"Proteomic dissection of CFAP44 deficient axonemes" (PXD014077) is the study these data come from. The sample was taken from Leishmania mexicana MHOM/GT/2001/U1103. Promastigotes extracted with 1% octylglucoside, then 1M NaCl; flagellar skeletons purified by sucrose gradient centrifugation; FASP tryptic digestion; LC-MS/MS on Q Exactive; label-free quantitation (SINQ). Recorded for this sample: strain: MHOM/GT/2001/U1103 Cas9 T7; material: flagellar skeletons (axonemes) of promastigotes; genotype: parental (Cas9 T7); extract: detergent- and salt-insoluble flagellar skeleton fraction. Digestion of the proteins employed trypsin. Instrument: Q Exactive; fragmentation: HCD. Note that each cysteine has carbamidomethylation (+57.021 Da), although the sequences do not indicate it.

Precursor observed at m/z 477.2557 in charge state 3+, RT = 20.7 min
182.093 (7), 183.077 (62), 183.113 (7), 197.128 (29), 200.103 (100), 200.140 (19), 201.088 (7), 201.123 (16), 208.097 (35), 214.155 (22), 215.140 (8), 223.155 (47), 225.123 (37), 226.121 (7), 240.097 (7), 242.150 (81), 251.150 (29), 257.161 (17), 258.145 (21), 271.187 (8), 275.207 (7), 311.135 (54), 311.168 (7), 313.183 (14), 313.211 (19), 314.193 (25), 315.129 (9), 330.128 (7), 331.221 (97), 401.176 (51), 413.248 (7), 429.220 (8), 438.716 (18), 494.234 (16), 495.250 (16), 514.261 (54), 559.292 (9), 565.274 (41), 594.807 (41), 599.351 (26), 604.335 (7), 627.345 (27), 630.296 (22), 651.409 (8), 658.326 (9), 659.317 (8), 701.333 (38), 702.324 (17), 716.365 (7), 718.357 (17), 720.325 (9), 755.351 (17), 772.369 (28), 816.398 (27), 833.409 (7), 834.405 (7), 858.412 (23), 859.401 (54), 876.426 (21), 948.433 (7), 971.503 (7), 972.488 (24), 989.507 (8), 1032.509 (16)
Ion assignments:
mz,ion
331.221,y2
718.357,y6
876.426,y8
438.716,y8++
989.507,y9
559.292,y10++
594.807,y11++
242.150,b2
313.183,b3
313.211,y2-H2O
314.193,y2-NH3
429.220,y3-NH3
630.296,y5-NH3
701.333,y6-NH3
772.369,y7-NH3
858.412,y8-H2O
859.401,y8-NH3
971.503,y9-H2O
972.488,y9-NH3
225.123,b2-NH3
214.155,a2
Call: LQAQLSAANSDRR
How sure: 99%
Modified residues: none
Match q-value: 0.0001
Observed mass: 1428.745 Da
Order taken from the database: L1-Q2, S6-A7, A8-D11